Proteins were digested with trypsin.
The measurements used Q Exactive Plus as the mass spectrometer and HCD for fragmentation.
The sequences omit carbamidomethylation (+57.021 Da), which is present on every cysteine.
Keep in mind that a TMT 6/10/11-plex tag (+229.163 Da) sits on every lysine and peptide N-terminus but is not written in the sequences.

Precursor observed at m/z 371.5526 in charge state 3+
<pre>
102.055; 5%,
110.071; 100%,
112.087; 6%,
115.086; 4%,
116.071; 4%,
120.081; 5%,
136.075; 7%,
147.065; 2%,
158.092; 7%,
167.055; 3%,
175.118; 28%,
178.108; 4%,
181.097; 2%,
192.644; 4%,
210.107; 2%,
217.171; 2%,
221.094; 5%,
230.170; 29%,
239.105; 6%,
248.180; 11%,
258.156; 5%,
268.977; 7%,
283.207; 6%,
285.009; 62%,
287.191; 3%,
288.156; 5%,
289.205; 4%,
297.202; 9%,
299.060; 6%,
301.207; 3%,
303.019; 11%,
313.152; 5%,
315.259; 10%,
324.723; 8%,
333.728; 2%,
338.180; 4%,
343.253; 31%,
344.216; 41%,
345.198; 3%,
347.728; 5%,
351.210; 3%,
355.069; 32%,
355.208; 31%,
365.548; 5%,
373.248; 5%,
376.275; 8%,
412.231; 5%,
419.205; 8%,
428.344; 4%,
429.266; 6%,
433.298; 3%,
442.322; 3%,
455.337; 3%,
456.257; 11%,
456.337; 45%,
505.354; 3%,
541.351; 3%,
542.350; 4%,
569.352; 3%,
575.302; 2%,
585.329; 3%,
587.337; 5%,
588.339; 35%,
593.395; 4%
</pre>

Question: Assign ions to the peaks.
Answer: y1 175.118 | y3 419.205 | y3^2 210.107 | b1 343.253 | b2 456.337 | b3 593.395 | b3^2 297.202 | b4^2 347.728 | y1-NH3 158.092 | y2-CH4SO 258.156 | y3-CH4SO 355.208 | y3-CH4SO^2 178.108 | y4-CH4SO 456.257 | a1 315.259 | a2 428.344 | parent-H2O^3 365.548 | immonium H 110.071 | immonium R-NH3 112.087 | intact tag 230.170

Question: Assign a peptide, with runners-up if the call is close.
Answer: ILHTPM(ox)R
How sure: 90%
Also possible: none in contention

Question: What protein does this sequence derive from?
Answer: Inorganic pyrophosphatase (ppa, A0A222ESJ2), residues 45 to 51.

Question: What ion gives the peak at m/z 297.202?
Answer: Assignment for m/z 297.202: b3^2, i.e. the first 3 residues (ILH), charge 2+.

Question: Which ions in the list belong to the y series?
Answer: y1 and y3.

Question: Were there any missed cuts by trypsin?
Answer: Zero.